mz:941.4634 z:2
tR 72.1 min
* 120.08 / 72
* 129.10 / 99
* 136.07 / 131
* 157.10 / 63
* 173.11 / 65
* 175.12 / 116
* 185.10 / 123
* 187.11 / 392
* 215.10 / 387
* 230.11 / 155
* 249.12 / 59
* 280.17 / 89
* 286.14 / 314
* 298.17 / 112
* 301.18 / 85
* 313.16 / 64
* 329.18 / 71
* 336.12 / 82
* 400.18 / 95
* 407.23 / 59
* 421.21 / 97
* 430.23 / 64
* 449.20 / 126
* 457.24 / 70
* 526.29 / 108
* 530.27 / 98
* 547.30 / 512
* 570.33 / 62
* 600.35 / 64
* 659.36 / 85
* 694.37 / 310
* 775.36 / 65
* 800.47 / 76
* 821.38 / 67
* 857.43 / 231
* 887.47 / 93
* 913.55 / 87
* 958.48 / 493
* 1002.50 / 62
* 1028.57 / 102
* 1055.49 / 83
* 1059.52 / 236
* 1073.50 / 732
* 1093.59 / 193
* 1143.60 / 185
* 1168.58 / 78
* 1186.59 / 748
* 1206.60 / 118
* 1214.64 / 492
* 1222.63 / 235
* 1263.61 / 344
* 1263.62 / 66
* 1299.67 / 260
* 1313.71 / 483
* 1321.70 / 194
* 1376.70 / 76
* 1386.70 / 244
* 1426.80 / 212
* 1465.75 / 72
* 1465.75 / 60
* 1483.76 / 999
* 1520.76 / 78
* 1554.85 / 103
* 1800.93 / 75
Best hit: VTQGSAWDLTEFTDALK (outside chance); M[+15.9949]NVEERVMVTEMQIR as its M+1 isotope (outside chance)
Precursor neutral mass: 1880.912 Da
Interpreted peaks, taking the likeliest candidate: 547.30 y5 | 958.48 b9 | 694.37 y6 | 1059.52 b10 | 129.10 y1-H2O | 301.18 a3 | 120.08 F immonium | 329.18 b3

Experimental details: Digest: trypsin.